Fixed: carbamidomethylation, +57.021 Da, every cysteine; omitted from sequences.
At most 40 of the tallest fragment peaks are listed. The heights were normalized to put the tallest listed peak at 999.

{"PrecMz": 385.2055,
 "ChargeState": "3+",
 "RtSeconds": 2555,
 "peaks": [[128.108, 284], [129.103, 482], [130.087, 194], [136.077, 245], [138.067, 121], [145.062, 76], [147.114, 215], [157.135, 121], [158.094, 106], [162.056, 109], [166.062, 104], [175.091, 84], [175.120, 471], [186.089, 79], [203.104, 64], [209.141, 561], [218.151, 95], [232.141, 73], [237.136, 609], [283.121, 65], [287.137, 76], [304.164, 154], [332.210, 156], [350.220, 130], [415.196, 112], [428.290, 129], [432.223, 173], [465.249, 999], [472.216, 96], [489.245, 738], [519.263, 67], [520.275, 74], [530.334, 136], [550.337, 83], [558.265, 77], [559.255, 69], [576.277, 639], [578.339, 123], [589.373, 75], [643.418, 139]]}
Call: HVLDISGQER
Confidence: high
Mods: none
Error: +5.1 ppm
Backbone bonds with an ion: 8 of 9
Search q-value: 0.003
Measured neutral mass: 1152.595 Da
Annotation:
* 175.120 = y1
* 304.164 = y2
* 432.223 = y3
* 489.245 = y4
* 576.277 = y5
* 237.136 = b2
* 350.220 = b3
* 465.249 = b4
* 578.339 = b5
* 158.094 = y1-17
* 287.137 = y2-17
* 415.196 = y3-17
* 472.216 = y4-17
* 558.265 = y5-18
* 559.255 = y5-17
* 332.210 = b3-18
* 209.141 = a2
* 550.337 = a5
* 145.062 = SG internal
* 186.089 = GQ internal

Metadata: Species: Bombyx mori. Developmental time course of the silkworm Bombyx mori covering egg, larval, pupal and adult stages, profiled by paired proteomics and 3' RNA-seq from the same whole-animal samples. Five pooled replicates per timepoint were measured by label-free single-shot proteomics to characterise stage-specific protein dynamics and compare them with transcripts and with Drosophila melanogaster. Sample details: material: whole animal; time: egg, freshly laid (white); stage: egg. The sample was digested using trypsin. The instrument in this experiment was Orbitrap Exploris 480; ions were fragmented by HCD.